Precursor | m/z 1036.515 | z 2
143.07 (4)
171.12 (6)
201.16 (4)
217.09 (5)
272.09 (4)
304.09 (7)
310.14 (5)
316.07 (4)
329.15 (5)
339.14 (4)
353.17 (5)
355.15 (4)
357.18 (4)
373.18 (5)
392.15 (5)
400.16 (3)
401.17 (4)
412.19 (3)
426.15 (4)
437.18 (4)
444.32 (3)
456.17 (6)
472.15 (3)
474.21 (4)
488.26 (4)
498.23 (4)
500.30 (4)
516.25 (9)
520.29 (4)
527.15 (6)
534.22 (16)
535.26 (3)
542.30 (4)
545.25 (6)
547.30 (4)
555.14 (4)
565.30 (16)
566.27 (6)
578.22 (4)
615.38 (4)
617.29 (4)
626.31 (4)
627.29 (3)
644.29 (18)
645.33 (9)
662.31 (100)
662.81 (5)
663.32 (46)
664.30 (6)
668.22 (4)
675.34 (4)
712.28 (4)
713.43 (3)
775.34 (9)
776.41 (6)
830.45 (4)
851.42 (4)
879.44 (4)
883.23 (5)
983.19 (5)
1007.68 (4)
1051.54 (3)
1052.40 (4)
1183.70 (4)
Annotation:
y2 +YK: 310.14
y5 +PGT: 565.30
y6 +P: 662.31
y7 +I: 775.34
y9 +FE: 1051.54
b2 +AV: 171.12
b3 +T: 272.09
b5 +DS: 474.21
b7 +LG: 644.29
y5-18: 547.30
b5-18: 456.17
b7-18: 626.31
a2: 143.07
y5+i: 566.27
y7+i: 776.41
Candidate: AVTDSLGVYDFEIPPGTYK [0.99]
PTMs: none
Intensity explained: 42%
Bonds covered: 9 of 18
Protein match: Cna B-type (Tery_3498, Q10YT6)
Protein's organism: Trichodesmium erythraeum
Measured neutral mass: 2071.015 Da

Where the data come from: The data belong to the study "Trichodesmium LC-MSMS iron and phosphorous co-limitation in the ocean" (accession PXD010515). The analysed material came from Trichodesmium erythraeum IMS101. Conditions of this sample: strain: IMS101. The proteins underwent trypsin digestion. Which instrument? Orbitrap Fusion. Fragment masses are of low resolution, good to about 0.5 m/z.